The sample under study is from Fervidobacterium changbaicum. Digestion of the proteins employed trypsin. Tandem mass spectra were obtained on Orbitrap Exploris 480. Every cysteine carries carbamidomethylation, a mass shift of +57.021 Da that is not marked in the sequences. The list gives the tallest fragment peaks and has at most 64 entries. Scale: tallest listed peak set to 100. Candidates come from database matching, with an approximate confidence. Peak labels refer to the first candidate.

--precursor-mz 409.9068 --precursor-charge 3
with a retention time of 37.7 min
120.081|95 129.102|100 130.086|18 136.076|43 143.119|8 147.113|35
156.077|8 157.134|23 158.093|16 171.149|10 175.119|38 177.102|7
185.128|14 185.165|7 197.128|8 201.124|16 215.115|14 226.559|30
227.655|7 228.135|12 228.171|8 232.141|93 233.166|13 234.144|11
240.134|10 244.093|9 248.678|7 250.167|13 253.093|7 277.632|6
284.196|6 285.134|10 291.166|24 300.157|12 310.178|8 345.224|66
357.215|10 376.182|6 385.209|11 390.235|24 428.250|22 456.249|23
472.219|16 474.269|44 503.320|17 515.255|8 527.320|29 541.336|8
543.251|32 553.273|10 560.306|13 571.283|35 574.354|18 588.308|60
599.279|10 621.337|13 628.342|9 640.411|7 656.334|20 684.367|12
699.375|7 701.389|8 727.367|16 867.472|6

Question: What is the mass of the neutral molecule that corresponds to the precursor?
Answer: The m/z less the proton mass (1.00728), all multiplied by 3, is 1226.699 Da.

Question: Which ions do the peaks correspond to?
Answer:
mz,ion
175.12,y1 +R
232.14,y2 +G
345.22,y3 +L
474.27,y4 +E
588.31,y5 +N
701.39,y6 +L
228.17,b2 +VK
357.22,b3 +E
527.32,b5 +VA
640.41,b6 +L
158.09,y1-NH3
215.12,y2-NH3
571.28,y5-NH3
684.37,y6-NH3
284.20,internal VAL
300.16,internal EVA
428.25,internal KEVA

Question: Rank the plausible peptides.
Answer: VKEVALNELGR
Match probability: 98%
Further peaks fit a co-eluting peptide: ARDEALALVGSK [z=3] - y1 147.11, y2 234.14, y3 291.17, y4 390.24, b4 472.22, y5 503.32, b5 543.25, y6 574.35, b6 656.33